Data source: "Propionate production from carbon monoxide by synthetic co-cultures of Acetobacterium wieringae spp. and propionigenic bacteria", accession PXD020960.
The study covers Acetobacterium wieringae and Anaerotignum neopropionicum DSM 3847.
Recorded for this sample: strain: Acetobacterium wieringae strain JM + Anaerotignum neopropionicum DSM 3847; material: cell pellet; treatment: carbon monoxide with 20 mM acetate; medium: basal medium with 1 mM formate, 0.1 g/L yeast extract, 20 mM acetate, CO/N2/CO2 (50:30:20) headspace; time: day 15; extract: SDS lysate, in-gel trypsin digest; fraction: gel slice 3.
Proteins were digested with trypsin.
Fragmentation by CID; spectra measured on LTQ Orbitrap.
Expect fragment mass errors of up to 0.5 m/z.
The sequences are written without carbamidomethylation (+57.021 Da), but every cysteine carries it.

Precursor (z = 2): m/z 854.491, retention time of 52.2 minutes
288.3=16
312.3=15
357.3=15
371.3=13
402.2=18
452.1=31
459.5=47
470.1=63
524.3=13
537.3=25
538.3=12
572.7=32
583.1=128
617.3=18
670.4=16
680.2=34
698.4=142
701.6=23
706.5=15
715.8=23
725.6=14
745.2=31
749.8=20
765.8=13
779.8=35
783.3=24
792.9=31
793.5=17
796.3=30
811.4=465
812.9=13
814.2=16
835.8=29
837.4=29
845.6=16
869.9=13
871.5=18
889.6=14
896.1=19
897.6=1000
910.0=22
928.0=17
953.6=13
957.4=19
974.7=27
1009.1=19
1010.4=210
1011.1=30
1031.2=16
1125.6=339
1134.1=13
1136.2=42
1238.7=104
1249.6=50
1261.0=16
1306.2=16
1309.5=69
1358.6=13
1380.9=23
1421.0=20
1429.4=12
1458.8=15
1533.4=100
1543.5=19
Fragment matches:
m/z 459.5: y5
m/z 897.6: y9
m/z 1010.4: y10 +I
m/z 1125.6: y11 +D
m/z 1238.7: y12 +L
m/z 1309.5: y13 +A
m/z 1380.9: y14 +A
m/z 470.1: b5
m/z 583.1: b6 +L
m/z 698.4: b7 +D
m/z 811.4: b8 +I
m/z 1249.6: b12
m/z 1421.0: b15 +GGG
m/z 452.1: b5-18
m/z 680.2: b7-18
Match: DIVAALDIPVELGGGIR
Conf.: 0.99
PTMs: none; Monoisotopic mass: 1706.9567 Da; Explained intensity: 72%; Bonds covered: 8 of 16; Protein: 1-(5-phosphoribosyl)-5-[(5-phosphoribosylamino)methylideneamino] imidazole-4-carboxamide isomerase (hisA, A0A1F2PH45); Organism: Acetobacterium wieringae; Order not fixed by the main ion series: D1-V3, P9-L12, I16-R17